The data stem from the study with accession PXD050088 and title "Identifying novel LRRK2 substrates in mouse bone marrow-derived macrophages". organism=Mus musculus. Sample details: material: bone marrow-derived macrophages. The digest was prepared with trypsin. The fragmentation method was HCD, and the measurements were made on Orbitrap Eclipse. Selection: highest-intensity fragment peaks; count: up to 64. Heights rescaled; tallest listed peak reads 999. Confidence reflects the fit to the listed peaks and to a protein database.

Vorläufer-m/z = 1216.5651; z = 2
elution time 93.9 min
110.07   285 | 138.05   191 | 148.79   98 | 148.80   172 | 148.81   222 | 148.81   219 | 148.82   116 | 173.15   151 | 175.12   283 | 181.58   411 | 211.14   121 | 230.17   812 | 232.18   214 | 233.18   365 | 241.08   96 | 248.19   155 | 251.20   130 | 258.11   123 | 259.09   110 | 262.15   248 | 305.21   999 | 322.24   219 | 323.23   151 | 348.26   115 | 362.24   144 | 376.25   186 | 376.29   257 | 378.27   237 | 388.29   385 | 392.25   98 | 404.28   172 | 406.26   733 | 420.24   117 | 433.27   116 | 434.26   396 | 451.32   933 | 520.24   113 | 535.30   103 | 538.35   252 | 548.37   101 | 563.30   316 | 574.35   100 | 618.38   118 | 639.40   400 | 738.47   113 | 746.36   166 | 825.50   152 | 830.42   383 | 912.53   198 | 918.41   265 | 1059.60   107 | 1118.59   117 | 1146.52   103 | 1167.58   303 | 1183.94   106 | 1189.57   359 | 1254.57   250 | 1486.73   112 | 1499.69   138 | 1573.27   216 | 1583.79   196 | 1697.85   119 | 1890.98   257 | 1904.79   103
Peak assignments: 451.32 -> y1 +K(+304.21) | 538.35 -> y2 +S | 639.40 -> y3 +T | 738.47 -> y4 +V | 825.50 -> y5 +S | 912.53 -> y6 +S | 1059.60 -> y7 +F | 434.26 -> b1 +(+304.21)-E | 563.30 -> b2 +E | 746.36 -> b4-98 | 918.41 -> b6-98 | 1146.52 -> b8-98 | 406.26 -> a1 | 535.30 -> a2 | 1167.58 -> precursor-98^2 | 305.21 -> cleaved tag
Candidate peptides:
- (+304.21)-EENS(+79.97)GDVEEFSSVTSK(+304.21) [0.99]
Mods: a TMTpro tag on the N-terminus, phosphorylation on S4 and a TMTpro tag on K16 | Formula: C87[13C]14H161N20[15N]4O42P | Theoretical neutral mass: 2431.1289 Da | Precursor error: -5.4 ppm | Share of listed intensity explained: 37% | Bond coverage: 9 of 15 | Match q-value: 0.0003 | Source protein: Biorientation of chromosomes in cell division protein 1-like 1 (Bod1l, E9Q6J5) | Location: 2748-2763 | Protein's organism: Mus musculus | Precursor neutral mass: 2431.116 Da | Residues whose order the peaks leave open: N3-E9